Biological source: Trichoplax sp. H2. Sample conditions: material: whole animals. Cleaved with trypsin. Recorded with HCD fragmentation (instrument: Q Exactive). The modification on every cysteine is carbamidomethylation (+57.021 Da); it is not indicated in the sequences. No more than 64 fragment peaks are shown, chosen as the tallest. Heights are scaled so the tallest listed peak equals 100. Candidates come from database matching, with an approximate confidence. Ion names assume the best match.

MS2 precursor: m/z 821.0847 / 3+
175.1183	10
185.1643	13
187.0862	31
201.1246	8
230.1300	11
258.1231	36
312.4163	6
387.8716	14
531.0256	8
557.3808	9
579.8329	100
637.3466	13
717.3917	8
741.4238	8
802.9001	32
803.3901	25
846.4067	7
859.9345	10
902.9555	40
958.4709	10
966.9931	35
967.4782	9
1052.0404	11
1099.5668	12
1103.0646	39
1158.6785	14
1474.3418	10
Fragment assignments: 175.1183 y1+ | 557.3808 y4+ | 1158.6785 y9+ | 579.8329 y9++ | 637.3466 y10++ | 802.9001 y13++ | 902.9555 y15++ | 966.9931 y16++ | 1052.0404 y18++ | 258.1231 b2+ | 958.4709 y16-NH3++ | 230.1300 a2+ | 201.1246 SI internal
Top hit: AWTGLQSISEDDPELFDIIRR (confidence 90%)
Theoretical neutral mass: 2460.2285 Da | Mass error: +1.5 ppm | Cleavages seen: 9 of 20 | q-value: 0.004 | Protein match: glycine hydroxymethyltransferase (TRIADDRAFT_53932, B3RMF1) | Precursor neutral mass: 2460.232 Da | Residues whose order the peaks leave open: A1-W2, G4-L5, S7-I8, S9-D11, P13-D17, I18-R20